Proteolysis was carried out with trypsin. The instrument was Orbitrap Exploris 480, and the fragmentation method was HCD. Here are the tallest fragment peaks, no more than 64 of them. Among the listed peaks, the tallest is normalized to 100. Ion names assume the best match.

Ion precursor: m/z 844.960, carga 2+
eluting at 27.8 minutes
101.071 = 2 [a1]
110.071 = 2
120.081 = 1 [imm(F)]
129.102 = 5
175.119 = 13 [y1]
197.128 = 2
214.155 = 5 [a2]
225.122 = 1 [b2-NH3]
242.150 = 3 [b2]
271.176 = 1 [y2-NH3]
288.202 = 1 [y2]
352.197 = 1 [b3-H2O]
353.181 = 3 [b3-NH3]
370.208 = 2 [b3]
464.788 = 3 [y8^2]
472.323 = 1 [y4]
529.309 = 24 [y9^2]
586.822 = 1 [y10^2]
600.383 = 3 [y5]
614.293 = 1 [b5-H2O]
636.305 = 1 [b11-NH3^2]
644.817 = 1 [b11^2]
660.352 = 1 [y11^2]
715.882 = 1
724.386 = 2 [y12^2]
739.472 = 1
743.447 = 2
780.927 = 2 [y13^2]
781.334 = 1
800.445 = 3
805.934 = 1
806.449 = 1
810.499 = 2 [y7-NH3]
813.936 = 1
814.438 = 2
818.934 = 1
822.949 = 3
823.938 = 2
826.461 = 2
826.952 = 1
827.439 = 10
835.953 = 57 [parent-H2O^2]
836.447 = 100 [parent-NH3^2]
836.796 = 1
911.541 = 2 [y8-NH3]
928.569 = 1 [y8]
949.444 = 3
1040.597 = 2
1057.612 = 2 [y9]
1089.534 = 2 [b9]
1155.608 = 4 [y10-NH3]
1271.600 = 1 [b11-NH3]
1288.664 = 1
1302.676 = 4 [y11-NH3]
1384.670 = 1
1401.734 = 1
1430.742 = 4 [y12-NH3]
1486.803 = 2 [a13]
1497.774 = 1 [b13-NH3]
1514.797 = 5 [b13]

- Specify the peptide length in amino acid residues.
  Its length is 14 residues.

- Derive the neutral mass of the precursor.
  The calculation (m/z − 1.00728) × 2 returns 1687.905 Da.

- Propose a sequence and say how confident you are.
  QIQFDETARQALLR
Estimated confidence: very high

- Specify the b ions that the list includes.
  b2, b3, b9, b11 and b13.

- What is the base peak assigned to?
  m/z 836.447 is identified as parent-NH3^2, representing the whole peptide after loss of ammonia.

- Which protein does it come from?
  Chaperonin GroEL (groEL, B2UKV8), residues 4 to 17.

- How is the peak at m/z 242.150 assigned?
  At m/z 242.150 the ion is b2, which denotes the first 2 residues (QI), charge 1+.